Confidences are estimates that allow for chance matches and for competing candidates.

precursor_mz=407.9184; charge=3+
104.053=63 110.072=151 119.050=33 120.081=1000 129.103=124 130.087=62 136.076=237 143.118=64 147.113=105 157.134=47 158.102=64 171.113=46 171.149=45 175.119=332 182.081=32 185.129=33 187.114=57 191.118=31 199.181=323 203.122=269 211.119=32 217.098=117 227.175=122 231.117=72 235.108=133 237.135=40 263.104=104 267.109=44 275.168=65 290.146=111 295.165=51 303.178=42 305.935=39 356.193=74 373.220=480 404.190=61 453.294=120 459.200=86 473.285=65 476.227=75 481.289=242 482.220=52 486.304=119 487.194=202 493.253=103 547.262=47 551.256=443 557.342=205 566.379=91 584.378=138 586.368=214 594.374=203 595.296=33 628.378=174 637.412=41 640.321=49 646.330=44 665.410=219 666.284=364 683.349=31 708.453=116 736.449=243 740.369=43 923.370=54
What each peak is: y1 +R 175.119, y3 +PT 373.220, y3++ 187.114, y4 +L 486.304, y5 +A 557.342, y6 +A 628.378, b5 481.289, b6 +L 594.374, b7 +A 665.410, b8 +A 736.449, y3-NH3 356.193, b2-NH3 211.119, a5 453.294, a6 566.379, a7 637.412, a8 708.453
What it could be:
#1 ARPGVLAALPTR	firm, 99%
Formula: C54H96N18O14
Organism: Trypanosoma brucei
Precursor neutral mass: 1220.733 Da
Stretches of unproven order: A1-V5, P10-T11

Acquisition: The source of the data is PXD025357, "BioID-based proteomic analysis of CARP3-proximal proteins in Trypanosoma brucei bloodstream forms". Organism: Trypanosoma brucei. Proteins were subjected to digestion with trypsin. Mass spectrometer: Q Exactive. Processing: isotope clusters collapsed and converted to charge 1; other peaks left as measured.